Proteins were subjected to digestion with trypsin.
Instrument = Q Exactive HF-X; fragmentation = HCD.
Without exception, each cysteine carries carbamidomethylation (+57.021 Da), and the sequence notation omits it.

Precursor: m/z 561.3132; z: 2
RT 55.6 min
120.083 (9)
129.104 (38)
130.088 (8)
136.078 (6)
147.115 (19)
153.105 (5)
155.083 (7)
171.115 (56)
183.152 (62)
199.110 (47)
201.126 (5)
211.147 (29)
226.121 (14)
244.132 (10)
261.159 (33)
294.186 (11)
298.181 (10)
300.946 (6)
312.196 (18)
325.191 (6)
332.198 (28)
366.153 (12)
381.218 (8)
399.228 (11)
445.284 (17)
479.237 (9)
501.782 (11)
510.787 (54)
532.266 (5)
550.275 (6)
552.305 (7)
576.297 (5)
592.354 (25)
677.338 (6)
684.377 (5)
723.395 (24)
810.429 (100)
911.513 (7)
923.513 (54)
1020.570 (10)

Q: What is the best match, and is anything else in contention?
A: TPLSMFLANK
ID confidence: almost certain

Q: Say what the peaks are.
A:
120.083,immonium F
129.104,y1-H2O
130.088,y1-NH3
147.115,y1
171.115,a2
183.152,PL-CO internal
199.110,b2
201.126,LS internal
211.147,PL internal
244.132,y2-NH3
261.159,y2
294.186,b3-H2O
298.181,PLS internal
312.196,b3
332.198,y3
366.153,SMF internal
381.218,b4-H2O
399.228,b4
445.284,y4
479.237,LSMF internal
501.782,y9-H2O^2
510.787,y9^2
552.305,prec-H2O^2
576.297,PLSMF internal
592.354,y5
677.338,b6
723.395,y6
810.429,y7
923.513,y8
1020.570,y9